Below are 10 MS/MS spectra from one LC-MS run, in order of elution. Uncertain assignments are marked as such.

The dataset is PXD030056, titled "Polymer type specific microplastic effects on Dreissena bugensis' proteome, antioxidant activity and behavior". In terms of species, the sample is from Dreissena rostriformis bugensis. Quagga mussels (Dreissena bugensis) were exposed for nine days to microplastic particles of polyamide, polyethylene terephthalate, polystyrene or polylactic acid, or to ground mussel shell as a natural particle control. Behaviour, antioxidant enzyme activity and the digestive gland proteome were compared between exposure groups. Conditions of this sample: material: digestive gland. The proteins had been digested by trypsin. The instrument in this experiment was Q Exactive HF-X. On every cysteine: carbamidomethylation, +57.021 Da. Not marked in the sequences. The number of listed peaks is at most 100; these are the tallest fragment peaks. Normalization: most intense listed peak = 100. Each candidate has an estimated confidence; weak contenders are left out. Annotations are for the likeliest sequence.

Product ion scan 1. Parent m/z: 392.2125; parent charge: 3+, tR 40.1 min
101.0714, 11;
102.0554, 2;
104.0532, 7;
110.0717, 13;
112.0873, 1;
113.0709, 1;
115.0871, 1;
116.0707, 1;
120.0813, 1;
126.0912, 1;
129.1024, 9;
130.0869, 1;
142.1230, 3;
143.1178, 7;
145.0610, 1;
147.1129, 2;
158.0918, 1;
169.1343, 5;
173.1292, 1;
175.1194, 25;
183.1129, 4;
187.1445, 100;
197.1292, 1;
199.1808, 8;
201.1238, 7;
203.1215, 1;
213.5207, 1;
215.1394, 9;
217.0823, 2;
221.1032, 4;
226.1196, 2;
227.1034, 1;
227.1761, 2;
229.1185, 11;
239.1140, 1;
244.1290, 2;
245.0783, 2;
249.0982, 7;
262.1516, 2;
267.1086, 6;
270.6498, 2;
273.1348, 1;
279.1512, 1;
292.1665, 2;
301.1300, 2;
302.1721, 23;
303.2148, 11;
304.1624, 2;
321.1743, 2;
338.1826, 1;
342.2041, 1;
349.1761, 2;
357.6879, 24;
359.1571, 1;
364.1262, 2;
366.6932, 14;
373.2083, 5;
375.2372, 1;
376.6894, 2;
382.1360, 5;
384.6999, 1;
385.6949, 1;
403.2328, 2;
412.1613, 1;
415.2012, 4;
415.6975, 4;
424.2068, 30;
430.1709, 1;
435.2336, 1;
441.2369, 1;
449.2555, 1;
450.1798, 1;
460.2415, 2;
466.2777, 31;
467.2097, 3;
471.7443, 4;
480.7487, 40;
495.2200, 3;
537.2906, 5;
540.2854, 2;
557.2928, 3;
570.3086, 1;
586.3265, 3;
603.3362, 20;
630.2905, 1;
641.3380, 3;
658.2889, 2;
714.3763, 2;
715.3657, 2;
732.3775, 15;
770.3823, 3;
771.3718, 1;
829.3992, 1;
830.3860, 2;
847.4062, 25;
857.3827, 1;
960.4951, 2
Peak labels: 102.0554 -> immonium E; 110.0717 -> immonium H; 112.0873 -> immonium R-NH3; 158.0918 -> y1-NH3; 175.1194 -> y1; 187.1445 -> a2; 197.1292 -> b2-H2O; 199.1808 -> internal LL-CO; 215.1394 -> b2; 217.0823 -> internal ED-CO; 227.1761 -> internal LL; 245.0783 -> internal ED; 273.1348 -> internal HY-CO; 292.1665 -> internal YK; 301.1300 -> internal HY; 302.1721 -> y4++; 303.2148 -> y2; 364.1262 -> internal EDH-H2O; 382.1360 -> internal EDH; 415.2012 -> y6-H2O++; 415.6975 -> y6-NH3++; 424.2068 -> y6++; 449.2555 -> y3-NH3; 466.2777 -> y3; 471.7443 -> y7-H2O++; 480.7487 -> y7++; 495.2200 -> internal LEDH; 537.2906 -> y8++; 603.3362 -> y4; 829.3992 -> y6-H2O; 830.3860 -> y6-NH3; 847.4062 -> y6; 960.4951 -> y7
Plausible peptides:
1) TLLEDHYKR (favoured)
2) TLLDEHYKR (outside chance)
Probable co-eluting peptide: DGMVETHVER, 3+, precursor 391.52. Ions: 304.1624 -> y2; 403.2328 -> y3; 540.2854 -> y4; 641.3380 -> y5; 770.3823 -> y6

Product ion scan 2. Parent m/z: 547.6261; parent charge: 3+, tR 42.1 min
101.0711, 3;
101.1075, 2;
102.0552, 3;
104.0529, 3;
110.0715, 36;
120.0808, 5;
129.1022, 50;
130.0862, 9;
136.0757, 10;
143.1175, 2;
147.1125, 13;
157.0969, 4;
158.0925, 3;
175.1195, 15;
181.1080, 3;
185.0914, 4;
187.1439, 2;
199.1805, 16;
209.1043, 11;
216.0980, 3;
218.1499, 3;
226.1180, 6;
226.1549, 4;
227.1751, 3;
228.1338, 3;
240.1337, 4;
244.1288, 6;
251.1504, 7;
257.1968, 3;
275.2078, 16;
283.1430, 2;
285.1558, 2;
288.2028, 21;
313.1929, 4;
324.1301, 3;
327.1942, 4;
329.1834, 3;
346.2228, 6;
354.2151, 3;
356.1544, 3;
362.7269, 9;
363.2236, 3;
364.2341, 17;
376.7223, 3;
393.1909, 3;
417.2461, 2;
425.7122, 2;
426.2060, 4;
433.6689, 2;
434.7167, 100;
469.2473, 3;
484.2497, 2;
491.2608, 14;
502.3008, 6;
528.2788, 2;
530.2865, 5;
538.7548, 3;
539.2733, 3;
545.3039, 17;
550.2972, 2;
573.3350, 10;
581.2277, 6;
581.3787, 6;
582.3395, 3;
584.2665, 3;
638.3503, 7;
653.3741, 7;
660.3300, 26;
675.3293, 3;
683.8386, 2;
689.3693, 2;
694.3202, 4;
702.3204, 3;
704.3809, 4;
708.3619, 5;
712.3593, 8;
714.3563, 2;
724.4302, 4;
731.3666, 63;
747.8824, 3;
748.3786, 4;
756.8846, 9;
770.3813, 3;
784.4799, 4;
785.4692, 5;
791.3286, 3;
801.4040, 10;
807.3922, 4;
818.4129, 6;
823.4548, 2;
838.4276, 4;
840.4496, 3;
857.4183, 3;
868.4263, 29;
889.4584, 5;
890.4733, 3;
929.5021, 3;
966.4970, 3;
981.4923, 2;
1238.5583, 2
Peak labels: 101.1075 -> a1; 120.0808 -> immonium F; 129.1022 -> y1-H2O; 130.0862 -> y1-NH3; 136.0757 -> immonium Y; 147.1125 -> y1; 157.0969 -> b3++; 226.1549 -> b2; 257.1968 -> y2-H2O; 275.2078 -> y2; 484.2497 -> b5; 638.3503 -> y5; 675.3293 -> b12-NH3++; 683.8386 -> b12++; 708.3619 -> y12++; 712.3593 -> b7; 747.8824 -> b13++; 748.3786 -> y13-NH3++; 756.8846 -> y13++; 801.4040 -> y6; 840.4496 -> b8; 929.5021 -> y7
Plausible peptides:
1) KPSGNLDKYFTDKK (secure)
Calculated monoisotopic mass: 1639.8570 Da; Precursor error: -0.3 ppm; Bonds covered: 9 of 13; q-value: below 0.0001; Protein match: Calnexin (DPMN_073355, A0A9D4HD80)

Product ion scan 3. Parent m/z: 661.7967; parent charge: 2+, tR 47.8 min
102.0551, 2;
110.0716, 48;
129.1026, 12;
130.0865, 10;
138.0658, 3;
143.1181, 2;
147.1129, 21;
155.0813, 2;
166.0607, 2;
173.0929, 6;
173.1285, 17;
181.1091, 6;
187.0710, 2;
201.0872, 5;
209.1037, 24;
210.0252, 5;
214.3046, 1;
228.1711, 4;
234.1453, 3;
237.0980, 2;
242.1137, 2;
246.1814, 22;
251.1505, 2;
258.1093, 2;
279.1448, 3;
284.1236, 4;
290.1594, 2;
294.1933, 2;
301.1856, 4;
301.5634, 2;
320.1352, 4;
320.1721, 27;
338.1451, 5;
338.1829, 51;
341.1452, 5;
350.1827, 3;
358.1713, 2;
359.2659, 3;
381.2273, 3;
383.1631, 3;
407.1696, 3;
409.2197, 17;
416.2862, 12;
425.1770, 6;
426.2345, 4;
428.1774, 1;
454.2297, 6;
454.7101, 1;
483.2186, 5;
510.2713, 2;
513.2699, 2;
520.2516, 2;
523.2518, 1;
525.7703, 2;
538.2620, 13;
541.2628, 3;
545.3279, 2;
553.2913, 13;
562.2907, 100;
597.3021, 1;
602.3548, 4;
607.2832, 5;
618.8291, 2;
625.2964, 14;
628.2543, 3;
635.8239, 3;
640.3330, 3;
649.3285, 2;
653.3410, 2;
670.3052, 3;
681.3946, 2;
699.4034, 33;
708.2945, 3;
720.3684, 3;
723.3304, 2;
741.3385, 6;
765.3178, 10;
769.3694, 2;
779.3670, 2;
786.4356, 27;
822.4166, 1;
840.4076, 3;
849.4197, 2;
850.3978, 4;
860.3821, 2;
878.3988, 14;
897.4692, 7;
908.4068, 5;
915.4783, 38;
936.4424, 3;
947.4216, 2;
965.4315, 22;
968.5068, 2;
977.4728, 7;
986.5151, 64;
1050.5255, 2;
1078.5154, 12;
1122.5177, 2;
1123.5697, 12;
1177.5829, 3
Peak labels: 102.0551 -> immonium E; 129.1026 -> y1-H2O; 130.0865 -> y1-NH3; 147.1129 -> y1; 173.0929 -> a2; 201.0872 -> b2; 234.1453 -> y2; 258.1093 -> b3; 649.3285 -> y6; 720.3684 -> y7; 849.4197 -> y8; 936.4424 -> y9; 1122.5177 -> y11
Plausible peptides:
1) AEGESEAANMVSK (probable)
Calculated monoisotopic mass: 1321.5820 Da; Precursor error: -2.4 ppm; Bonds covered: 8 of 12; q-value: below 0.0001; Protein match: Prohibitin (DPMN_007351, A0A9D4RVY5)
Probable co-eluting peptide: SIHAESPGEGIVK, 2+, precursor 662.35. Ions: 246.1814 -> y2; 338.1829 -> b3; 359.2659 -> y3; 409.2197 -> b4; 416.2862 -> y4; 538.2620 -> b5; 545.3279 -> y5; 602.3548 -> y6; 625.2964 -> b6; 699.4034 -> y7; 779.3670 -> b8; 786.4356 -> y8; 908.4068 -> b9; 915.4783 -> y9; 965.4315 -> b10; 986.5151 -> y10; 1078.5154 -> b11; 1123.5697 -> y11; 1177.5829 -> b12

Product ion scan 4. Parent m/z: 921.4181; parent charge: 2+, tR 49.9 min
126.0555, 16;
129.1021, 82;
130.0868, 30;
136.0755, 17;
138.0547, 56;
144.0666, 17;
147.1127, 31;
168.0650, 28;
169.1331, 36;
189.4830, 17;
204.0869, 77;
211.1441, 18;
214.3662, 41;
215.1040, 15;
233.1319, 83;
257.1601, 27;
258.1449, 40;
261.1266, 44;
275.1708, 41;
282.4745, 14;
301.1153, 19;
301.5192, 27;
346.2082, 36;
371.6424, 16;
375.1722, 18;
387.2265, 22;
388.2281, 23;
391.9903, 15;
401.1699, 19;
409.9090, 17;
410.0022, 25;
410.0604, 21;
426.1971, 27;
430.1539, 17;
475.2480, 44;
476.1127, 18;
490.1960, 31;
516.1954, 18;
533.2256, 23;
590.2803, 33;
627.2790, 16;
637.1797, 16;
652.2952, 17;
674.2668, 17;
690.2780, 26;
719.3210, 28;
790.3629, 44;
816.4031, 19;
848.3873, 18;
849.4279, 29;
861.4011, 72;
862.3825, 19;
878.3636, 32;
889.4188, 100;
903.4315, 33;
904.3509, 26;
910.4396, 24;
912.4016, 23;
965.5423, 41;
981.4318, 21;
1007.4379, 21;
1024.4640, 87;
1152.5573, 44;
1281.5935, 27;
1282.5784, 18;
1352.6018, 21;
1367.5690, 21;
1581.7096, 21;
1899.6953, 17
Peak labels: 129.1021 -> y1-H2O; 130.0868 -> y1-NH3; 136.0755 -> immonium Y; 147.1127 -> y1; 233.1319 -> a2; 257.1601 -> y2-H2O; 258.1449 -> y2-NH3; 261.1266 -> b2; 275.1708 -> y2; 301.1153 -> internal NDA; 346.2082 -> y3; 375.1722 -> b3; 426.1971 -> b4-CH4SO; 430.1539 -> internal NDAE; 475.2480 -> y4; 490.1960 -> b4; 590.2803 -> y5; 690.2780 -> b6; 719.3210 -> y6; 790.3629 -> y7; 861.4011 -> y8; 889.4188 -> parent-CH4SO++; 912.4016 -> parent-H2O++; 981.4318 -> b8; 1007.4379 -> y9-NH3; 1024.4640 -> y9; 1152.5573 -> y10; 1281.5935 -> y11; 1367.5690 -> b12; 1581.7096 -> y14
Plausible peptides:
1) M[+15.9949]INDAEKYAAEDEAQK (secure)
Calculated monoisotopic mass: 1840.8149 Da; Precursor error: +3.7 ppm; Bonds covered: 14 of 15; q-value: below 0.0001; Protein match: Uncharacterized protein (DPMN_156142, A0A9D4FP92)

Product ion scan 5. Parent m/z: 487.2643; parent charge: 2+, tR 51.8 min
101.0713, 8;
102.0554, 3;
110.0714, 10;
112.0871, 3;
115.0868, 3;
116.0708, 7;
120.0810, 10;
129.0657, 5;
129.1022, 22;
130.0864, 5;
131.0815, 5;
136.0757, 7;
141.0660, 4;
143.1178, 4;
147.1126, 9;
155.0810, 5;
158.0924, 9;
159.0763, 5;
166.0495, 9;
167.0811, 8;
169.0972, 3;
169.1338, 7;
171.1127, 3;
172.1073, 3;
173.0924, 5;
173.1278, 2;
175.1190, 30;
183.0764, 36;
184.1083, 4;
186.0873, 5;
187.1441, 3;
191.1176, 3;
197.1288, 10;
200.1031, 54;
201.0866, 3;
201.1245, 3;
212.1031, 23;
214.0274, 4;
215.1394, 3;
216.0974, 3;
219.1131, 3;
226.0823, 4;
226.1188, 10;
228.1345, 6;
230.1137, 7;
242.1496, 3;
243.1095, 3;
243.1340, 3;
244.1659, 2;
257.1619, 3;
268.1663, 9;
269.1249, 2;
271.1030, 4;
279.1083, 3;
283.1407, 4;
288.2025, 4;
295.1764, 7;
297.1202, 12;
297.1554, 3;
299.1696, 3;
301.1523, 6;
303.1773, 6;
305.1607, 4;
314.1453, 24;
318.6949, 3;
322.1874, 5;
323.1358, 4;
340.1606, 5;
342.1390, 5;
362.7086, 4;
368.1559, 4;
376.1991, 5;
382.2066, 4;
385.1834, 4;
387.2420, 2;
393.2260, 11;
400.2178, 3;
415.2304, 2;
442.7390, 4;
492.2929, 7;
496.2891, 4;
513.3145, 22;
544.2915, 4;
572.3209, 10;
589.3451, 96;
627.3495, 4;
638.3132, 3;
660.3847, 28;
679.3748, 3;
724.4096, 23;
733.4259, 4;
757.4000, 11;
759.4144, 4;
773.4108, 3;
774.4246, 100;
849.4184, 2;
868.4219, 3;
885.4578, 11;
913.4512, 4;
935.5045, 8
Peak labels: 101.0713 -> immonium Q; 112.0871 -> immonium R-NH3; 120.0810 -> immonium F; 143.1178 -> internal VA-CO; 158.0924 -> y1-NH3; 169.0972 -> internal AP; 169.1338 -> internal PV-CO; 171.1127 -> internal VA; 172.1073 -> a2; 175.1190 -> y1; 183.0764 -> b2-NH3; 186.0873 -> internal NA; 191.1176 -> internal AF-CO; 197.1288 -> internal PV; 200.1031 -> b2; 219.1131 -> internal AF; 243.1095 -> internal QN; 268.1663 -> internal APV; 283.1407 -> internal NAP; 295.1764 -> y5++; 297.1202 -> b3-NH3; 305.1607 -> y2-NH3; 314.1453 -> b3; 322.1874 -> y2; 368.1559 -> b4-NH3; 376.1991 -> y3-NH3; 382.2066 -> internal NAPV; 385.1834 -> b4; 393.2260 -> y3; 492.2929 -> y4; 572.3209 -> y5-NH3; 589.3451 -> y5; 660.3847 -> y6; 757.4000 -> y7-NH3; 774.4246 -> y7; 885.4578 -> y8-NH3
Plausible peptides:
1) AQNAPVAFR (secure)
Calculated monoisotopic mass: 972.5141 Da; Precursor error: -0.1 ppm; Bonds covered: 7 of 8; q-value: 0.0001; Protein match: Nucleoside diphosphate kinase (DPMN_139155, A0A9D4G595)

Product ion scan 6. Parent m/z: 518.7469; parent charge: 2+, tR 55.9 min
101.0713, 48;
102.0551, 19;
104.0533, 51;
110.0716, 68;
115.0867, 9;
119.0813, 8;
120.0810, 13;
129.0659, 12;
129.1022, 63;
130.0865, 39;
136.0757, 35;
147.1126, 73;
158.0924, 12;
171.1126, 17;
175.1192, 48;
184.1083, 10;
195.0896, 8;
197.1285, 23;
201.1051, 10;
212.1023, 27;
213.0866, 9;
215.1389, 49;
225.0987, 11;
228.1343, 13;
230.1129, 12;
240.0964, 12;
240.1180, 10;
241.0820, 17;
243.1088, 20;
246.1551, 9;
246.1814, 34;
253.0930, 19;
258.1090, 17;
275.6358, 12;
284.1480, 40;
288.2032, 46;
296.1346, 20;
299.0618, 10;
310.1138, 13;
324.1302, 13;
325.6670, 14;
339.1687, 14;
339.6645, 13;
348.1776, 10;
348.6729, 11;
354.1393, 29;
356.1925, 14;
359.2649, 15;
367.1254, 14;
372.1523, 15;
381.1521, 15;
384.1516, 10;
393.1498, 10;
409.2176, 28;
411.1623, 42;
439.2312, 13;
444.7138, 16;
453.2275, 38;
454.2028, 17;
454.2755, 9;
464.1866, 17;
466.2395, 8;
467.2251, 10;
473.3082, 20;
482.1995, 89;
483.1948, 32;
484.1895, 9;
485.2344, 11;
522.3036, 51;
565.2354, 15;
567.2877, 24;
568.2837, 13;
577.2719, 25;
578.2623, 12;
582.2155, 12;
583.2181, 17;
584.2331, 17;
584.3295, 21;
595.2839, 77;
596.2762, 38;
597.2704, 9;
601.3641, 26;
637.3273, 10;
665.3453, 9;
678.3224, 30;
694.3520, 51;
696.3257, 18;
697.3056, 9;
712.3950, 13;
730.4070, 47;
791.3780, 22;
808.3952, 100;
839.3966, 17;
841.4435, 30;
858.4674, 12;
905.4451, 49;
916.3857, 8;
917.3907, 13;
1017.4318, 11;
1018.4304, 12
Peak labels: 104.0533 -> immonium M; 136.0757 -> immonium Y; 158.0924 -> y1-NH3; 175.1192 -> y1; 201.1051 -> a2; 246.1551 -> y2; 339.1687 -> y6-NH3++; 384.1516 -> internal PNGD; 409.2176 -> y3; 444.7138 -> y8-NH3++; 453.2275 -> y8++; 522.3036 -> y4; 637.3273 -> y5; 694.3520 -> y6; 808.3952 -> y7; 905.4451 -> y8
Plausible peptides:
1) MPNGDIYAR (secure)
Calculated monoisotopic mass: 1035.4808 Da; Precursor error: -1.5 ppm; Bonds covered: 8 of 8; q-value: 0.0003
Probable co-eluting peptide: TGHDALTQEQNLVK, 3+, precursor 518.60. Ions: 147.1126 -> y1; 246.1814 -> y2; 296.1346 -> b3; 359.2649 -> y3; 411.1623 -> b4; 473.3082 -> y4; 482.1995 -> b5; 595.2839 -> b6; 601.3641 -> y5; 730.4070 -> y6; 858.4674 -> y7

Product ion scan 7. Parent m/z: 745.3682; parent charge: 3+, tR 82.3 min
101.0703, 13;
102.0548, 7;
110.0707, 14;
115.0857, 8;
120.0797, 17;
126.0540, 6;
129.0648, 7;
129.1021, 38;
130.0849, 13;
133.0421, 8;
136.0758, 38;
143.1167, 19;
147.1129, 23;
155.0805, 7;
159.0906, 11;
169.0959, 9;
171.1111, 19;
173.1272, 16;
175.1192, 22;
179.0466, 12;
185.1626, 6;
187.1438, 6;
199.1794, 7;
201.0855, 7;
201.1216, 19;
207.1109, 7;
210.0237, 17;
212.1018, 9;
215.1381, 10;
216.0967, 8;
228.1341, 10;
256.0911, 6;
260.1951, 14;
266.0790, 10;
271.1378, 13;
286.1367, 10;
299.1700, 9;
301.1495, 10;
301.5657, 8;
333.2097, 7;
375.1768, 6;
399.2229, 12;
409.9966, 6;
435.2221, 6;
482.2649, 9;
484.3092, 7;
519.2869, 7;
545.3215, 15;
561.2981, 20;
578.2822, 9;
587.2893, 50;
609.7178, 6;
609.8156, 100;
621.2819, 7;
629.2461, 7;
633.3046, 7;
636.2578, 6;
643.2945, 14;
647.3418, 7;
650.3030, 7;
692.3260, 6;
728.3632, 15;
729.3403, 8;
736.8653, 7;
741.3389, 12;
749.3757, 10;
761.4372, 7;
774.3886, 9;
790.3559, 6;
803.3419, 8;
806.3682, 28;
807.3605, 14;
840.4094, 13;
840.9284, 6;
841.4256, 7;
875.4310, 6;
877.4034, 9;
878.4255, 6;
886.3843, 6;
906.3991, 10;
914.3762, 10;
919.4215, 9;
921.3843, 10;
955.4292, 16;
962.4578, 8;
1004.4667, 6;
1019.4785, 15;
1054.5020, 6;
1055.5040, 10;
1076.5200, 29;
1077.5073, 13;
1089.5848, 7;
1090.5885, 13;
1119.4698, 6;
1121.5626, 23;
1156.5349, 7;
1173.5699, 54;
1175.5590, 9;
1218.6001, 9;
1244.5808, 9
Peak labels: 101.0703 -> immonium Q; 102.0548 -> immonium E; 129.1021 -> y1-H2O; 130.0849 -> y1-NH3; 136.0758 -> immonium Y; 143.1167 -> a2; 147.1129 -> y1; 171.1111 -> b2; 212.1018 -> internal PGG; 216.0967 -> internal SGA; 260.1951 -> y2; 286.1367 -> internal EGV; 299.1700 -> b3; 399.2229 -> internal EGVI; 545.3215 -> y5; 578.2822 -> y12-H2O++; 587.2893 -> y12++; 643.2945 -> b7; 774.3886 -> y7; 806.3682 -> b8; 875.4310 -> y8; 962.4578 -> y9; 1019.4785 -> y10; 1076.5200 -> y11; 1156.5349 -> y12-NH3; 1173.5699 -> y12; 1244.5808 -> y13
Plausible peptides:
1) AVQSGAEYIAAPGGSTNDEGVIK (secure)
Calculated monoisotopic mass: 2233.0863 Da; Precursor error: -1.6 ppm; Bonds covered: 14 of 22; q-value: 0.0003

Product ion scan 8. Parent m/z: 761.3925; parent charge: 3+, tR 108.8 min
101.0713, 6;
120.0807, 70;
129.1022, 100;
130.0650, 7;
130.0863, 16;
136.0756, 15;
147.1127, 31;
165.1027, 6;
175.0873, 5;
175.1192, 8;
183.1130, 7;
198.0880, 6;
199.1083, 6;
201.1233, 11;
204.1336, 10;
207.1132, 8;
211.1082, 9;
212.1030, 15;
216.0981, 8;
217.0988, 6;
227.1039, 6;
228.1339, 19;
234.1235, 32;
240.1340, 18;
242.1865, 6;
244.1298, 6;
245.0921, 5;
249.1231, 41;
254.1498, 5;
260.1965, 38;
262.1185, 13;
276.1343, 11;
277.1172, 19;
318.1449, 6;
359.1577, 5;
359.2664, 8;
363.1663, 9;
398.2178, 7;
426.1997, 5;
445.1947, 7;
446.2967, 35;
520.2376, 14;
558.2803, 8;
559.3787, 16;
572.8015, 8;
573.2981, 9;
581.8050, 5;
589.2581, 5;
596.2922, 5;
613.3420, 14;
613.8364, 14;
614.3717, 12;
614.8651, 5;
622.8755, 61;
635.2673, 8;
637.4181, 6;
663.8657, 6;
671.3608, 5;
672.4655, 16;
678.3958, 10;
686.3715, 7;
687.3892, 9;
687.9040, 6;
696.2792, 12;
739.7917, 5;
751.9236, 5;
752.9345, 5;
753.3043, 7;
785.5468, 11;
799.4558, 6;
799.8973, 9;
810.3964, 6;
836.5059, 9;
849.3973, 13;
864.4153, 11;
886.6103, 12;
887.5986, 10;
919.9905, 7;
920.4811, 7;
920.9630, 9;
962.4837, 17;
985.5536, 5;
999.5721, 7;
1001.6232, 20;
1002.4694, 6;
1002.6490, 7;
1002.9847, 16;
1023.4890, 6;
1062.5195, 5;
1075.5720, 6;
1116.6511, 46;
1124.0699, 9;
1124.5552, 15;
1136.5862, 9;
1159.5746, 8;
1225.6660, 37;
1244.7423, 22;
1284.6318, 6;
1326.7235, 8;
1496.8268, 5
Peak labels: 101.0713 -> immonium Q; 136.0756 -> immonium Y; 175.1192 -> y1; 211.1082 -> b2-NH3; 228.1339 -> b2; 426.1997 -> b4-H2O; 613.3420 -> y10++; 637.4181 -> y5; 663.8657 -> y11++; 836.5059 -> y7; 919.9905 -> y16++; 999.5721 -> y8; 1225.6660 -> y10; 1326.7235 -> y11; 1496.8268 -> y13
Plausible peptides:
1) LNTDPNMGLTPEYAQHVLLR (probable)
Calculated monoisotopic mass: 2281.1525 Da; Precursor error: +1.4 ppm; Bonds covered: 9 of 19; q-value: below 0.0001

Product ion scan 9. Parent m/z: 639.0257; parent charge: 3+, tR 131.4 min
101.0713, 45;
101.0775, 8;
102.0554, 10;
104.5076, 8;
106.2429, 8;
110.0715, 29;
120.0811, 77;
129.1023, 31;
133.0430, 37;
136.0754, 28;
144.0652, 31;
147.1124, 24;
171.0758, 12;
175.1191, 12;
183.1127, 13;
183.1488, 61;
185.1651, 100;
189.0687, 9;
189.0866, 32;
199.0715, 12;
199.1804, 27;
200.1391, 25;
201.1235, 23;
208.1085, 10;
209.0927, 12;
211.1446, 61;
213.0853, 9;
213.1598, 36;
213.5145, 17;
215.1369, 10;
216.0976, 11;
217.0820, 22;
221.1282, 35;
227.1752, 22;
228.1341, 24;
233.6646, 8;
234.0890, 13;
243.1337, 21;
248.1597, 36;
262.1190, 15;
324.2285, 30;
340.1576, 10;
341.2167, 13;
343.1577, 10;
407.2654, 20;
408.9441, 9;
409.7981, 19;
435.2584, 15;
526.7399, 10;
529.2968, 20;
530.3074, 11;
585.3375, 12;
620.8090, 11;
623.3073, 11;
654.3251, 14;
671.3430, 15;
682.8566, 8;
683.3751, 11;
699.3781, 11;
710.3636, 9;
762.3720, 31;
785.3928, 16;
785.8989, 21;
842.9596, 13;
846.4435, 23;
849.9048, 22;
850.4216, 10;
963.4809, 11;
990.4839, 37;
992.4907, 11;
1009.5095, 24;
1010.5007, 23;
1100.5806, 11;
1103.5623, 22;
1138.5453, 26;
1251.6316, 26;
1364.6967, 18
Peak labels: 101.0713 -> immonium Q; 102.0554 -> immonium E; 110.0715 -> immonium H; 120.0811 -> immonium F; 129.1023 -> y1-H2O; 136.0754 -> immonium Y; 147.1124 -> y1; 185.1651 -> a2; 213.1598 -> b2; 248.1597 -> y2; 324.2285 -> internal PII; 341.2167 -> b3; 585.3375 -> y5; 682.8566 -> y11++; 699.3781 -> y6; 842.9596 -> y14-H2O++; 846.4435 -> y7; 992.4907 -> y8-NH3; 1009.5095 -> y8; 1138.5453 -> y9; 1251.6316 -> y10; 1364.6967 -> y11
Plausible peptides:
1) IVQPIILEYFNHSITK (secure)
Calculated monoisotopic mass: 1914.0615 Da; Precursor error: -3.2 ppm; Bonds covered: 11 of 15; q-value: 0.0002; Protein match: Programmed cell death protein 4 (DPMN_027313, A0A9D4LV15)

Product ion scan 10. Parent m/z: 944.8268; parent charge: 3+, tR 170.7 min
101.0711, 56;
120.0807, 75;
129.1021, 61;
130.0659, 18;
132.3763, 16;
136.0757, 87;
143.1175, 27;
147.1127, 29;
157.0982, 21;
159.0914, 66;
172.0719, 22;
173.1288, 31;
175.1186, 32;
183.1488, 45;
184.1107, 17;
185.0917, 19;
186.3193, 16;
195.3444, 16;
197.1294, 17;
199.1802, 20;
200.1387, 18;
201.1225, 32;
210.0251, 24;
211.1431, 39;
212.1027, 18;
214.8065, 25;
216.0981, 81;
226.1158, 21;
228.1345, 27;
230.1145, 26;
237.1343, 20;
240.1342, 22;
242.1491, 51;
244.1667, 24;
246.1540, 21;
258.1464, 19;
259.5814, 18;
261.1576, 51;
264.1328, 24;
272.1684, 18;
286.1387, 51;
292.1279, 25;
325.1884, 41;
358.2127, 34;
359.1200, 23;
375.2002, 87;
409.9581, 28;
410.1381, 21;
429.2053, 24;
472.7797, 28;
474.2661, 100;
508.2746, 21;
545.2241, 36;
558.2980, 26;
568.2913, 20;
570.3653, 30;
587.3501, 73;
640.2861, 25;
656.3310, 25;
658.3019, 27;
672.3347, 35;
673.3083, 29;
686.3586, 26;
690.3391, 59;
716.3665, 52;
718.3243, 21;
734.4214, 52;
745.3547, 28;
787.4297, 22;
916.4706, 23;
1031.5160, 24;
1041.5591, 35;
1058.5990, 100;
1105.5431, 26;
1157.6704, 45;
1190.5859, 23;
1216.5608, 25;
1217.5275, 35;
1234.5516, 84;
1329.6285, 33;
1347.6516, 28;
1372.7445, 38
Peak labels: 101.0711 -> a1; 120.0807 -> immonium F; 129.1021 -> y1-H2O; 136.0757 -> immonium Y; 147.1127 -> y1; 173.1288 -> internal IS-CO; 183.1488 -> internal PL-CO; 200.1387 -> internal QV-CO; 201.1225 -> internal IS; 211.1431 -> internal PL; 212.1027 -> internal NP; 216.0981 -> internal SQ; 228.1345 -> internal QV; 240.1342 -> internal GIS-H2O; 258.1464 -> internal GIS; 261.1576 -> y2; 264.1328 -> a2; 286.1387 -> internal LDG; 292.1279 -> b2; 325.1884 -> internal NPL; 358.2127 -> internal PLF; 359.1200 -> internal NDE; 375.2002 -> y3; 429.2053 -> internal SQVN; 472.7797 -> y8++; 474.2661 -> y4; 570.3653 -> internal PLFIV; 587.3501 -> y5; 672.3347 -> b6-H2O; 673.3083 -> b6-NH3; 690.3391 -> b6; 734.4214 -> y6; 1041.5591 -> y9-NH3; 1058.5990 -> y9; 1157.6704 -> y10; 1216.5608 -> b11-H2O; 1217.5275 -> b11-NH3; 1234.5516 -> b11; 1329.6285 -> b12-H2O; 1347.6516 -> b12; 1372.7445 -> y12
Plausible peptides:
1) QYLDGISVNDEIISQVNPLFIVNNK (secure)
Calculated monoisotopic mass: 2831.4705 Da; Precursor error: -4.2 ppm; Bonds covered: 14 of 24; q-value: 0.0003; Protein match: Dynein regulatory complex subunit 2 (DPMN_015046, A0A9D4S432)